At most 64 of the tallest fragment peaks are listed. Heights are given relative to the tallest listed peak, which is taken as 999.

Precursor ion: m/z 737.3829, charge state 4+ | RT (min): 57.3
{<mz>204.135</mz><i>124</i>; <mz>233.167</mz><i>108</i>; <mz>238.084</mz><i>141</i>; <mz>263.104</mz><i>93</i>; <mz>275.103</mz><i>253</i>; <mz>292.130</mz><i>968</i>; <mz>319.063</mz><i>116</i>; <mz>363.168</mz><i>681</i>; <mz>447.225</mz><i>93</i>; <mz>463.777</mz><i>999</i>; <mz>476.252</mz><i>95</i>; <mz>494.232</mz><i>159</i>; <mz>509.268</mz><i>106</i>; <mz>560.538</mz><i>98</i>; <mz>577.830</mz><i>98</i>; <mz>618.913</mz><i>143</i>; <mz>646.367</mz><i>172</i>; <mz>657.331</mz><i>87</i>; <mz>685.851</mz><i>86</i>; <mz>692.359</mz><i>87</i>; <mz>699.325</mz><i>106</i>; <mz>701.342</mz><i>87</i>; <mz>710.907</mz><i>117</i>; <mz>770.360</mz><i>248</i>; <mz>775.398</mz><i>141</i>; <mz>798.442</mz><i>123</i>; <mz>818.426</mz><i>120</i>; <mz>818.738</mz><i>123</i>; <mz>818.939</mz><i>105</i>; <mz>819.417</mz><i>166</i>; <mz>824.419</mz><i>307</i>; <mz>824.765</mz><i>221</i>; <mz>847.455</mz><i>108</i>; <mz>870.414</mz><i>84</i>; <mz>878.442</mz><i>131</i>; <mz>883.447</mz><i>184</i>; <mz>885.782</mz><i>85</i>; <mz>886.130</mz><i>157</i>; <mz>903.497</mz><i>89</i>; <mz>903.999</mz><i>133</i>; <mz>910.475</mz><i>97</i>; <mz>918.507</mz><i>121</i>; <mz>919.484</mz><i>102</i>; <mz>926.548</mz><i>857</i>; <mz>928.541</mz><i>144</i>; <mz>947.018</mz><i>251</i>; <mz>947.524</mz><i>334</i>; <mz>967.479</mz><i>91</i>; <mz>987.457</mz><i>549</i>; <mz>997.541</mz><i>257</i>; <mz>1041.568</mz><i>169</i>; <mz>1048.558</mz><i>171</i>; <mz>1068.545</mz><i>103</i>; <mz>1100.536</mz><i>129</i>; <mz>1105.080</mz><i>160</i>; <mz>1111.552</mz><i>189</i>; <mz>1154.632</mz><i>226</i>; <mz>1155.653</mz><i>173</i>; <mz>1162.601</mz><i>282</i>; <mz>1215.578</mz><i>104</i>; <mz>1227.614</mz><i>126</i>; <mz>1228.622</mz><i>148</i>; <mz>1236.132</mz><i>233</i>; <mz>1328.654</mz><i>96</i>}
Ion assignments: 204.135 y2, 926.548 y8, 463.777 y8²⁺, 1041.568 y9, 577.830 y10²⁺, 646.367 y11²⁺, 903.497 y15²⁺, 947.018 y16²⁺, 997.541 y17²⁺, 1105.080 y19²⁺, 1162.601 y20²⁺, 775.398 y20³⁺, 1236.132 y21²⁺, 824.419 y21³⁺, 292.130 b2, 363.168 b3, 476.252 b4, 1227.614 y21-NH3²⁺, 275.103 b2-NH3, 263.104 int. FD, 447.225 int. AIFD, 903.999 y15²⁺ isotope, 947.524 y16²⁺ isotope
Possible peptides:
- YQAIFDNTTSLTDK[Carbamidomethyl]HLDPIRENLGK, 0.60
- YQAIFDNTTSLTDKH[Carbamidomethyl]LDPIRENLGK, 0.05
- YQAIFDNTTSLTD[Carbamidomethyl]KHLDPIRENLGK, 0.05
The site of the modification is ambiguous.

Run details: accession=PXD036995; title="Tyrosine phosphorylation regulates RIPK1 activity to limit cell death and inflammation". Species: Homo sapiens. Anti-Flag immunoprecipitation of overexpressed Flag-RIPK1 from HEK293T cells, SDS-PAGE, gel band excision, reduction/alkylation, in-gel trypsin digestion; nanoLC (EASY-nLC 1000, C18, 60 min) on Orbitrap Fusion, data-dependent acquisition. Sample details: strain: HEK293T; material: cells; genotype: overexpression of Flag-tagged human RIPK1; treatment: anti-Flag pull-down of Flag-RIPK1; extract: anti-Flag immunoprecipitate, in-gel tryptic digest. Digested with trypsin. Spectra were acquired by HCD fragmentation; the instrument was Orbitrap Fusion.